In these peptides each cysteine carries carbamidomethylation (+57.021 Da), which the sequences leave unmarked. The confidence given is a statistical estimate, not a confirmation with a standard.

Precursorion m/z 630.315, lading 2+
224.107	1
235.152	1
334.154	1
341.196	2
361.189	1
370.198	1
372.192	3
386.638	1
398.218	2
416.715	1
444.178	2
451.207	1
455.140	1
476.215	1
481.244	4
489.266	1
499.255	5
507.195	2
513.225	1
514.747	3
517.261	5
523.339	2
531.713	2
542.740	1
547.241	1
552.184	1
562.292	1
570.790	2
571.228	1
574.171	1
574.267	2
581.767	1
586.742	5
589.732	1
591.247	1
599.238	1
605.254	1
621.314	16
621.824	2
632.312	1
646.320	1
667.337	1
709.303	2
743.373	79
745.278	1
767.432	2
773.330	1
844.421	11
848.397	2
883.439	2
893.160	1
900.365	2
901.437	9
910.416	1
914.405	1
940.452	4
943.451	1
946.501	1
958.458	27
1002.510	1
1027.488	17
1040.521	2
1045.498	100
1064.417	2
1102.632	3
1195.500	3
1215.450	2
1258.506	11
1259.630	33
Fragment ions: 361.189 y3 +ADR, 476.215 y4 +D, 646.320 y6 +AV, 743.373 y7 +P, 372.192 y7^2, 844.421 y8 +T, 901.437 y9 +G, 958.458 y10 +G, 1045.498 y11 +S, 517.261 b6, 883.439 y9-H2O, 940.452 y10-H2O, 1027.488 y11-H2O, 514.747 y11-NH3^2, 570.790 y12-H2O^2, 499.255 b6-H2O, 667.337 b8-H2O, 621.314 p-H2O^2, 1259.630 p
Leading candidate: TISGGTPAVDADR - almost certain, 99%
Mods: none
Chemical formula: C51H86N16O21
Theoretical neutral mass: 1258.6153 Da
Share of listed intensity explained: 78%
Backbone bonds with an ion: 8 of 12
Order not shown by the fragments: T1-I2, A8-V9, A11-R13

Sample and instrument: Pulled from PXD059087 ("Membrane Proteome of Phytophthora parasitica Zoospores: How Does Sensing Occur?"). Sample: Phytophthora nicotianae. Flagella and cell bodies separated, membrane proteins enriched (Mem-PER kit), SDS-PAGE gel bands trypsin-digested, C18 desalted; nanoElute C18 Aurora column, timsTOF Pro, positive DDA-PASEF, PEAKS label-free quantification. Recorded for this sample: material: zoospore flagella membrane fraction; time: zoospore stage; medium: V8 liquid medium, then 2% water agar for 7 days, zoospores released in water; extract: membrane-enriched (Mem-PER), SDS-PAGE gel band in-gel tryptic digest. Proteins were digested with trypsin. MS used: timsTOF Pro.